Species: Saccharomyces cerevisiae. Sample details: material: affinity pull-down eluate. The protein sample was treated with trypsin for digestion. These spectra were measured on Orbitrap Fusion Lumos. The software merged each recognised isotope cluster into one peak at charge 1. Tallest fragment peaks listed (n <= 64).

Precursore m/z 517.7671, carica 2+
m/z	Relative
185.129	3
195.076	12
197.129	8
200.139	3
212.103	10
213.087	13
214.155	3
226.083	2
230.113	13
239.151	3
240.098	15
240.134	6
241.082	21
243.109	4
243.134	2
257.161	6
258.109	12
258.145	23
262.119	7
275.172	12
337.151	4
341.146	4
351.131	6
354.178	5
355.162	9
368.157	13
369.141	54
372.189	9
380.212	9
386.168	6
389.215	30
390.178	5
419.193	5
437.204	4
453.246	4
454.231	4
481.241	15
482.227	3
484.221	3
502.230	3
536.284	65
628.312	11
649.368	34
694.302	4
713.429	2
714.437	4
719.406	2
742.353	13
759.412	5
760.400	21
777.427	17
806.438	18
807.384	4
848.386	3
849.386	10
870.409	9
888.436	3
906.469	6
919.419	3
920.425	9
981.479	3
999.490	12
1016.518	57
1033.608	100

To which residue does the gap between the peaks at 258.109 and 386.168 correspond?
Gap of 128.059 observed, consistent with residue mass 128.059 for glutamine (Q).

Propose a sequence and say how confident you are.
QEQIFNQK, probability 99%

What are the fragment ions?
{"275.172": "y2", "389.215": "y3", "536.284": "y4", "649.368": "y5", "777.427": "y6", "906.469": "y7", "258.109": "b2", "386.168": "b3", "257.161": "y2-H2O", "258.145": "y2-NH3", "372.189": "y3-NH3", "760.400": "y6-NH3", "240.098": "b2-H2O", "241.082": "b2-NH3", "368.157": "b3-H2O", "369.141": "b3-NH3", "481.241": "b4-H2O", "482.227": "b4-NH3", "628.312": "b5-H2O", "742.353": "b6-H2O", "870.409": "b7-H2O", "230.113": "a2", "243.109": "int(NQ)", "262.119": "int(FN)", "390.178": "int(FNQ)"}